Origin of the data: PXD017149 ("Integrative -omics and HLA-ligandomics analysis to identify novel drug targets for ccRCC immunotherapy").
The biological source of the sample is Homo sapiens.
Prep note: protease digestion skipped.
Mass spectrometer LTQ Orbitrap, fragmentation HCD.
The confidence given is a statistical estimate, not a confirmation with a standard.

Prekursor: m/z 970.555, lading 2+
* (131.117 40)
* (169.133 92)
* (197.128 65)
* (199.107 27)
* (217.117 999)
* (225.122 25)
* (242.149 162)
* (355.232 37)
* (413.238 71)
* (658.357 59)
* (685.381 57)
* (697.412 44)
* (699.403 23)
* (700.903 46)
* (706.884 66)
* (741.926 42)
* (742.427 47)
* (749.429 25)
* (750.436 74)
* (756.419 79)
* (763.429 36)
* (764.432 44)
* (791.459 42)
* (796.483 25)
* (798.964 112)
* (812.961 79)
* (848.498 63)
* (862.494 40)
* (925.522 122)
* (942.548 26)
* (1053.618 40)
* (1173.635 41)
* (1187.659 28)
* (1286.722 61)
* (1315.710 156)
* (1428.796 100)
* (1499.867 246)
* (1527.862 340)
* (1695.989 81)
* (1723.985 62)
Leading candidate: LQIWRVEKFDLVPVPT (prob. 0.99)
Mods: none
Formula: C93H146N22O23
Calculated mass: 1939.0931 Da
Backbone bonds with an ion: 11 of 15
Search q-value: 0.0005
From protein: Gelsolin (GSN, P06396)
Taxon: Homo sapiens
Neutral mass: 1939.095 Da
Order not shown by the fragments: L1-Q2, W4-R5, F9-D10, P15-T16
Ion assignments: 169.133 = VP-CO internal; 197.128 = VP internal; 199.107 = y2-H2O+; 217.117 = y2+; 225.122 = b2-NH3+; 242.149 = b2+; 355.232 = b3+; 413.238 = y4+; 658.357 = b10++; 697.412 = b5+; 764.432 = b12++; 796.483 = b6+; 812.961 = b13++; 862.494 = b14++; 925.522 = b7+; 1053.618 = b8+; 1315.710 = b10+; 1428.796 = b11+; 1499.867 = a12+; 1527.862 = b12+; 1695.989 = a14+; 1723.985 = b14+